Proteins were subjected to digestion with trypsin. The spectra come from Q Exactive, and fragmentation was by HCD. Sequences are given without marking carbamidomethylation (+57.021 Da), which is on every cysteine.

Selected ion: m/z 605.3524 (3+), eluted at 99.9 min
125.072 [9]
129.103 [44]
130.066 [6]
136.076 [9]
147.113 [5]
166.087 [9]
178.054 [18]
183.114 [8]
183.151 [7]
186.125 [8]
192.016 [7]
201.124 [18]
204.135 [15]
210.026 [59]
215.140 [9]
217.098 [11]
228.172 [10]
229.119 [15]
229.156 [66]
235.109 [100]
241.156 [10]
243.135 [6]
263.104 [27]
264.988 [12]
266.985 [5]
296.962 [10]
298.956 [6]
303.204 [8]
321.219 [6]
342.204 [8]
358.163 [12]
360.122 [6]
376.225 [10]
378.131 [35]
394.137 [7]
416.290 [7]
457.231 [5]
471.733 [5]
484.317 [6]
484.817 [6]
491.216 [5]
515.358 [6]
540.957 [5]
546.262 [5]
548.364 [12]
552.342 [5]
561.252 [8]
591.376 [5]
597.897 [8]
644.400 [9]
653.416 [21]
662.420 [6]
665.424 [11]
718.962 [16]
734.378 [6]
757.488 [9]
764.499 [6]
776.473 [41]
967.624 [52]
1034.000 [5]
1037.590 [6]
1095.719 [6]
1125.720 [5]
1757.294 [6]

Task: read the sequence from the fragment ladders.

The uncharged mass of the precursor at m/z 605.3524 (3+) is 1813.035 Da.

In the y series, reading runs from the C-terminus and begins at water plus a proton (19.018):
y1 147.113: +128.095 = K
y2 204.135: +57.022 = G
y3 303.204: +99.069 = V
y4 416.290: +113.086 = L/I
y5 515.358: +99.068 = V
y6 644.400: +129.042 = E
y7 757.488: +113.088 = L/I
y9 967.624: +210.136 = possibly L/I + P (order not shown)
y10 1095.719: +128.095 = K
Difference between MH+ and the last y ion: 718.32 = a gap, not read here

b series, read from the N-terminus, beginning at a proton (1.007):
b2 263.104: +262.097 = possibly D + F, or M + M (order not shown)
b3 378.131: +115.027 = D
b4 491.216: +113.085 = L/I

Joining the ladders at b 491.216 and y 1095.719: 228.11 = possibly D + L/I, or E + V (order not shown)

Combined: [262.097 Da]DL[228.11 Da]K[210.136 Da]LEVLVGK. These steps give only the mass of each gap. Each L may be isoleucine.

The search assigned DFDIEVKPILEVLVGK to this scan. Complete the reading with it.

262.097 Da is DF, whose residues add up to 262.095.
228.11 Da is EV, whose residues add up to 228.111.
210.136 Da is PI, whose residues add up to 210.137.
The peptide's calculated mass is 1813.024 Da.

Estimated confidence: very high
Ion assignments: 147.113 -> y1, 204.135 -> y2, 303.204 -> y3, 416.290 -> y4, 515.358 -> y5, 644.400 -> y6, 757.488 -> y7, 967.624 -> y9, 484.317 -> y9++, 1095.719 -> y10, 548.364 -> y10++, 597.897 -> y11++, 662.420 -> y12++, 718.962 -> y13++, 776.473 -> y14++, 263.104 -> b2, 378.131 -> b3, 491.216 -> b4, 129.103 -> y1-H2O, 186.125 -> y2-H2O, 653.416 -> y12-H2O++, 360.122 -> b3-H2O, 235.109 -> a2, 201.124 -> internal DI-CO, 215.140 -> internal IE-CO, 228.172 -> internal VK, 229.119 -> internal DI, 243.135 -> internal IE, 342.204 -> internal IEV, 358.163 -> internal DIE, 457.231 -> internal DIEV, 552.342 -> internal PILEV, 665.424 -> internal PILEVL, 484.817 -> y9++ isotope